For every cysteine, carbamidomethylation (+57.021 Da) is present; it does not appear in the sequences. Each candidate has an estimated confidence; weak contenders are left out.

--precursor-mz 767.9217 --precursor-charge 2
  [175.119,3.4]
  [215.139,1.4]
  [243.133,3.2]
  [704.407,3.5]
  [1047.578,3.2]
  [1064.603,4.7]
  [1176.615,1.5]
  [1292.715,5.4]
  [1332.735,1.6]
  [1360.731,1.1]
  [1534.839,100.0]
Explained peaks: 175.12 [y1], 704.41 [y6], 1064.60 [y9], 1292.72 [y11], 243.13 [b2], 1360.73 [b12], 1047.58 [y9-NH3], 1176.62 [y10-NH3], 215.14 [a2], 1332.74 [a12], 1534.84 [parent]
Ranked matches:
1. IEVEGFRPGLYVR 90%
PTMs: none; Formula: C71H111N19O19; Calculated mass: 1533.8304 Da; Mass error: -1.0 ppm; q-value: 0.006; Order taken from the database: I1-E2, V3-E4, G5-R7, P8-V12

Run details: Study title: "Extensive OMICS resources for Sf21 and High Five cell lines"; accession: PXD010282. Species in the dataset: Spodoptera frugiperda and Trichoplusia ni. The sample: strain: High Five; material: cells; extract: tryptic peptides, high pH reversed-phase prefractionated; method: MaxQuant Andromeda peak list, HCD FTMS. The peptides come from proteins digested with trypsin. Fragment peaks have been charge-reduced to 1+ wherever their charge could be determined.